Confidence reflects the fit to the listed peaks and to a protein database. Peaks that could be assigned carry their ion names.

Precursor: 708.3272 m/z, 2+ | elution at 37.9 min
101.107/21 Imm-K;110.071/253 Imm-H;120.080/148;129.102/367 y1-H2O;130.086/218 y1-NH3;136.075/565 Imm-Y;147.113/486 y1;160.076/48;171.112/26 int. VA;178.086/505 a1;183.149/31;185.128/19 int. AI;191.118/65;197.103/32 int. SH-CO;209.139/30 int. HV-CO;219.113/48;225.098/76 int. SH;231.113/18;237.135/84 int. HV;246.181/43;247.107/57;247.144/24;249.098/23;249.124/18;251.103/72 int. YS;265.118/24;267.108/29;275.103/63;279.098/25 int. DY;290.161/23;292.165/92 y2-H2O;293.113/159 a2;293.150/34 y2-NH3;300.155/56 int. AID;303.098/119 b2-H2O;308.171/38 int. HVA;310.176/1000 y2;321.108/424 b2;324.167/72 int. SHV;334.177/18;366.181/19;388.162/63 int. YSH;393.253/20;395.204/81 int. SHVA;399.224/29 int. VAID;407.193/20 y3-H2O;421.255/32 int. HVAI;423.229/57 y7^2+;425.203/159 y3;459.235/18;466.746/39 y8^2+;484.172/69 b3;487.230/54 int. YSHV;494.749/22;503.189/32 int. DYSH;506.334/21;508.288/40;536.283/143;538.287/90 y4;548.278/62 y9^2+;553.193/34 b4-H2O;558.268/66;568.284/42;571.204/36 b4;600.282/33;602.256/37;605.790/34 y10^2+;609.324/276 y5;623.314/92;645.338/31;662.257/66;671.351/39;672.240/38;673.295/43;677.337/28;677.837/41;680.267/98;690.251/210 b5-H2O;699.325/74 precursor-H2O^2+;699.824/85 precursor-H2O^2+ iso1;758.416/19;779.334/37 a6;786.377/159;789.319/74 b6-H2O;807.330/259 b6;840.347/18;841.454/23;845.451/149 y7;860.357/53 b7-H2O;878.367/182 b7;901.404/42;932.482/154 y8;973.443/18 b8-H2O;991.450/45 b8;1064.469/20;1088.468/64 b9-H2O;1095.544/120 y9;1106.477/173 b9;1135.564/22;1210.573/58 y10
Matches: {"(+42.01)-YDYSHVAIDYK": 0.85}
Molecular formula: C66H90N14O21
Matched intensity: 80%
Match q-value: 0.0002
Order not shown by the fragments: H5-V6

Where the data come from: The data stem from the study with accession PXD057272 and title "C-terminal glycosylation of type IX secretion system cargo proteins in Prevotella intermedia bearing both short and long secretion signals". The analysed material came from Prevotella intermedia ATCC 25611 = DSM 20706. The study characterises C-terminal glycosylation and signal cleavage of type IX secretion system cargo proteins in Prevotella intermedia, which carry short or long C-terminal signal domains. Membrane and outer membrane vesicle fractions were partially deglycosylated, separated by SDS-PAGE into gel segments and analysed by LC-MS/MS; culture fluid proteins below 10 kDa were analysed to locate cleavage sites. Conditions of this sample: strain: ATCC 25611; medium: brain-heart infusion and tryptic soy broth with hemin, vitamin K and cysteine; time: 24 h growth. The sample was digested using trypsin. Instrument for these spectra: Orbitrap Fusion Lumos.